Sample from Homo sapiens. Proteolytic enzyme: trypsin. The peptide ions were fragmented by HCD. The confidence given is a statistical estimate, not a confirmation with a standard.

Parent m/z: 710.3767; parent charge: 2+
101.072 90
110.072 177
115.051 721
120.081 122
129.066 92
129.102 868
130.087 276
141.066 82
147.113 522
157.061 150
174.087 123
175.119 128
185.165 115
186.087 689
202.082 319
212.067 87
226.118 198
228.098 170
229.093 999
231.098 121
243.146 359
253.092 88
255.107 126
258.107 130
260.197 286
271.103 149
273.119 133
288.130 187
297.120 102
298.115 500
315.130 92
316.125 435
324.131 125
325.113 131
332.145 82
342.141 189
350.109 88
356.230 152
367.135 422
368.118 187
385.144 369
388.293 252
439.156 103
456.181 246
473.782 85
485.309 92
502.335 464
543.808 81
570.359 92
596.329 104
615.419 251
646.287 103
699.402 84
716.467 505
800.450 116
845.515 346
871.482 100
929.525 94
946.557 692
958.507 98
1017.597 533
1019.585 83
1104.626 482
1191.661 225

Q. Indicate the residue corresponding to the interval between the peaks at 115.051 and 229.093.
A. The residue mass of asparagine (N) is 114.043, which matches the gap of 114.042.

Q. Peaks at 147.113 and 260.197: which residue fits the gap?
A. The spacing of 113.084 matches leucine or isoleucine (L/I), whose residue mass is 113.084.

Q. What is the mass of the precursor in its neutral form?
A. 1418.739 Da, obtained as 2 × (m/z − 1.00728).

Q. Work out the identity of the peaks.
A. y1 +K (147.113), y2 +L (260.197), y3 +K (388.293), y4 +N (502.335), y5 +I (615.419), y6 +T (716.467), y7 +E (845.515), y8 +T (946.557), y8^2 (473.782), y9 +A (1017.597), y10 +S (1104.626), y11 +S (1191.661), y11^2 (596.329), b1 +(carb)-A (115.051), b2 +N (229.093), b3 +S (316.125), y1-H2O (129.102), y1-NH3 (130.087), y4-NH3 (485.309), y8-NH3 (929.525), y10-H2O^2 (543.808), b2-NH3 (212.067), b3-H2O (298.115), b4-H2O (385.144), b5-H2O (456.181), a3 (288.130), NS-CO internal (174.087), NS internal (202.082), TE internal (231.098), NK internal (243.146), TET internal (332.145), INK internal (356.230)

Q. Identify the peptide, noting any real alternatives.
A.
1) (carb)-ANSSATETINKLK - 99%

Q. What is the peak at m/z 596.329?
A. Identity of m/z 596.329: y11^2 - the last 11 residues (SSATETINKLK), charge 2+.